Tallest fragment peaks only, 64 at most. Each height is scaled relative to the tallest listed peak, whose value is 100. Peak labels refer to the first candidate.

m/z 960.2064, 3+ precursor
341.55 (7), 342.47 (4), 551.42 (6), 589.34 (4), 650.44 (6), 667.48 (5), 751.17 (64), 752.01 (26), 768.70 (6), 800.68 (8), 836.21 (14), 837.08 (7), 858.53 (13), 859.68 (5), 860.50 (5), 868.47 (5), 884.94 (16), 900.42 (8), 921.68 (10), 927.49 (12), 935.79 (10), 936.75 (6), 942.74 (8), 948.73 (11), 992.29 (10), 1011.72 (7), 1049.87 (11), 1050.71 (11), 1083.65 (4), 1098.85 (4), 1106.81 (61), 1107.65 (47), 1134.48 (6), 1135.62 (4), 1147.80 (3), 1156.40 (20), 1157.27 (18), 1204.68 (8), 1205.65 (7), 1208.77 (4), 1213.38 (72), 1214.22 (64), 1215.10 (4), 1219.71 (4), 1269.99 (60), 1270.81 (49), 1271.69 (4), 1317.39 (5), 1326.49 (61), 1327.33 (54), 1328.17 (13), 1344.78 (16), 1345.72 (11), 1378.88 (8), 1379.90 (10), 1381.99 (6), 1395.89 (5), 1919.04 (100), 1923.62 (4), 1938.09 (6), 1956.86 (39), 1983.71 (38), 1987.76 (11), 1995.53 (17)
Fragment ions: b5-NH3 551.42, y5 589.34, b6-NH3 650.44, b6 667.48, y13 2+ 751.17, y14 2+ 800.68, y15 2+ 836.21, y8 858.53, y8 isotope 859.68, a8 868.47, y24 3+ 884.94, y16 2+ 900.42, y25 3+ 927.49, y17 2+ 935.79, y18 2+ 992.29, y19 2+ 1049.87, y20 2+ 1106.81, y10 1134.48, y10 isotope 1135.62, y21 2+ 1156.40, b11 1208.77, y22 2+ 1213.38, y23 2+ 1269.99, y24-H2O 2+ 1317.39, y24 2+ 1326.49, y12 1344.78, y12 isotope 1345.72, b13 1378.88
Best hit: VQILNVNDLAQAVRPIYLPGDSLELK (near certain)
Modified residues: none | Calculated mass: 2877.5964 Da | Matched intensity: 46% | Bond coverage: 17 of 25 | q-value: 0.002 | Species: Synechocystis sp. | Neutral mass: 2877.597 Da

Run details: Derived from Synechocystis sp. PCC 6803. The digest was prepared with trypsin. Tandem mass spectra were obtained on LTQ Orbitrap Velos. Fragment masses are of low resolution, good to about 0.5 m/z.